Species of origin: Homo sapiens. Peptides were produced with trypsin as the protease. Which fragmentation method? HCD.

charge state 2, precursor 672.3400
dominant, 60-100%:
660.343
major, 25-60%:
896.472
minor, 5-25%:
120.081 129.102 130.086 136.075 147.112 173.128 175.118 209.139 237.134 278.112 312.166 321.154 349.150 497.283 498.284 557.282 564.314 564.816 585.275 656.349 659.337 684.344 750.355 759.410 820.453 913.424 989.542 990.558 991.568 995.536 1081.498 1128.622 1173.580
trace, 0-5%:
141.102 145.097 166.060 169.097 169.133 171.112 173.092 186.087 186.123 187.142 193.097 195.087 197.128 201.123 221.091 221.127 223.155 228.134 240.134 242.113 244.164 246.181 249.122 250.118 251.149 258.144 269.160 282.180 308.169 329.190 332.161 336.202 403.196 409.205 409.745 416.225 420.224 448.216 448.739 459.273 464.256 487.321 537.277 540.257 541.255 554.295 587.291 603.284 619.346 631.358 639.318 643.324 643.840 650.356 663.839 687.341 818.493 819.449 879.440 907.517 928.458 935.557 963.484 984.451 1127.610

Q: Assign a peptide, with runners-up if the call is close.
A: GYGAVHVPFSPGR
Probability: 90%
Also possible: none found

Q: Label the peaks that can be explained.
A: 660.343 -> y(6); 896.472 -> y(8); 759.410 -> y(7); 684.344 -> b(7); 585.275 -> b(6); 237.134 -> internal VH; 136.075 -> imm. Y; 175.118 -> y(1); 278.112 -> b(3); 349.150 -> b(4); 656.349 -> a(7); 557.282 -> a(6); 120.081 -> imm. F; 209.139 -> internal VH-CO; 995.536 -> y(9); 312.166 -> y(3)-NH3; 321.154 -> a(4); 329.190 -> y(3); 448.739 -> y(8)^2+; 193.097 -> a(2); 420.224 -> a(5); 928.458 -> b(9); 228.134 -> internal GAV; 221.091 -> b(2); 879.440 -> y(8)-NH3; 416.225 -> y(4); 448.216 -> b(5); 197.128 -> internal VP; 169.133 -> internal VP-CO; 336.202 -> internal VHV; 308.169 -> internal AVH; 643.324 -> y(6)-NH3; 332.161 -> internal PFS; 171.112 -> internal AV; 250.118 -> a(3); 643.840 -> y(12)^2+; 242.113 -> internal SPG

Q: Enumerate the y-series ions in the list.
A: y1, y3, y4, y6, y7, y8, y9 and y12.